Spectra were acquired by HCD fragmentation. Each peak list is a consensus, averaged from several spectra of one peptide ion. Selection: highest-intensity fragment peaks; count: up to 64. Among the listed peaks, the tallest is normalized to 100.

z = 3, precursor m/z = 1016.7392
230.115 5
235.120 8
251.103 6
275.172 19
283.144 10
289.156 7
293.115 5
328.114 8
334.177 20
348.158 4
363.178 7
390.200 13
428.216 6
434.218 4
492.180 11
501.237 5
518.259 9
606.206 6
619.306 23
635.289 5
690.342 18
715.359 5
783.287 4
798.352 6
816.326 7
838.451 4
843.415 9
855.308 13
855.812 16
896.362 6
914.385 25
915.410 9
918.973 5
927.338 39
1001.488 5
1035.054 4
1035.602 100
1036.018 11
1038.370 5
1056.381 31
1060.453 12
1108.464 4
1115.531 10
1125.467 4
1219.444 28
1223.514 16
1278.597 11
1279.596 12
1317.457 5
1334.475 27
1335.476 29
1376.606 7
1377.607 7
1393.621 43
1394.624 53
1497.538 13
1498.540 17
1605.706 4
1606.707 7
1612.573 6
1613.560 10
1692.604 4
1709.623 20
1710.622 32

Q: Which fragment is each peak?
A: y3+ (275.17); y4+ (390.20); y5+ (518.26); y6+ (619.31); y7+ (690.34); b3+ (334.18); b6+ (715.36); b7+ (843.42); b9+ (1001.49); b10+ (1115.53); b11+ (1278.60); b12+ (1393.62); b14+ (1605.71); y8-H2O+ (855.31); b12-NH3+ (1376.61); internal DPD (328.11); internal PHQ (363.18); internal PHQA (434.22); internal PHQASN (635.29); internal PDYDYE (783.29); b11+ isotope (1279.60); b12-NH3+ isotope (1377.61); b12+ isotope (1394.62); b14+ isotope (1606.71)

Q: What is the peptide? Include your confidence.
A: AVYFPHQASNYDPDYDYEC[+79.9663]ATQDGAK
Est. probability: 99%

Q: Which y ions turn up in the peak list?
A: y3, y4, y5, y6 and y7.

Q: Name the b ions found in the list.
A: b3, b6, b7, b9, b10, b11, b12 and b14.

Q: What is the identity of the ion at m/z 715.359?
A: m/z: 715.359 | Ion: b6+ | Description: the first 6 residues (AVYFPH), charge 1+

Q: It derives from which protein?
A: Outer membrane protein assembly factor BamA (bamA, P0A940), residues 672 to 697.